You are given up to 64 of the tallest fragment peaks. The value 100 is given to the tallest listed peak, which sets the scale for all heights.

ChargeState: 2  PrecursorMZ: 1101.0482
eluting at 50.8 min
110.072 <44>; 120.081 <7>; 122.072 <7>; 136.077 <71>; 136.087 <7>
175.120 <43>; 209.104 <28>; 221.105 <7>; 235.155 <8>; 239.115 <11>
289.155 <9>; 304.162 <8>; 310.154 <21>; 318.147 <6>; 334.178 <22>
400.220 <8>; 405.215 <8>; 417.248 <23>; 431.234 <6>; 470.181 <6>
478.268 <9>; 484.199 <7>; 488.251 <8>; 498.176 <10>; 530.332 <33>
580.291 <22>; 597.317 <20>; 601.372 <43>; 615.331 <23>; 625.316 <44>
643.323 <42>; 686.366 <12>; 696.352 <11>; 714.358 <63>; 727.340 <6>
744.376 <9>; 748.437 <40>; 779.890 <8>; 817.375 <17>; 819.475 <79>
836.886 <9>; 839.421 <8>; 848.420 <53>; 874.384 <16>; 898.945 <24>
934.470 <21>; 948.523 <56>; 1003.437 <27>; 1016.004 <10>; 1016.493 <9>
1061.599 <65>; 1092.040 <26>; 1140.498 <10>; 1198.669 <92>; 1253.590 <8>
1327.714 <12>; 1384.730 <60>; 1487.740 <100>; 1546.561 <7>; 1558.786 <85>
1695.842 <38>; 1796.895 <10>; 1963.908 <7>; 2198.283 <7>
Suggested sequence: LYATHAC[Carbamidomethyl]GEHLEAFALLER
Confidence: 99%
Modified residues: carbamidomethylation on C7
Calculated monoisotopic mass: 2200.0735 Da
Precursor mass error: +3.8 ppm
Explained intensity: 54%
Cleavages seen: 12 of 18
From protein: Tyrosine 3-monooxygenase (TH, P07101)
Residues: 273-291
Precursor neutral mass: 2200.082 Da
Order not fixed by the main ion series: L1-C7
Fragment matches:
1198.669 → y10
819.475 → y7
136.077 → imm(Y)
1061.599 → y9
1384.730 → y12
948.523 → y8
110.072 → imm(H)
175.120 → y1
601.372 → y5
748.437 → y6
530.332 → y4
209.104 → int. HA
1003.437 → b9
1092.040 → parent-H2O++
417.248 → y3
310.154 → int. ATH
817.375 → b7
874.384 → b8
1327.714 → y11
239.115 → int. TH
1140.498 → b10
304.162 → y2
1253.590 → b11
400.220 → y3-NH3
221.105 → int. TH-H2O
120.081 → imm(F)
470.181 → int. THAC[Carbamidomethyl]
431.234 → b4-H2O
727.340 → b13++

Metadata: The sample was taken from Homo sapiens. The fragmentation method was HCD.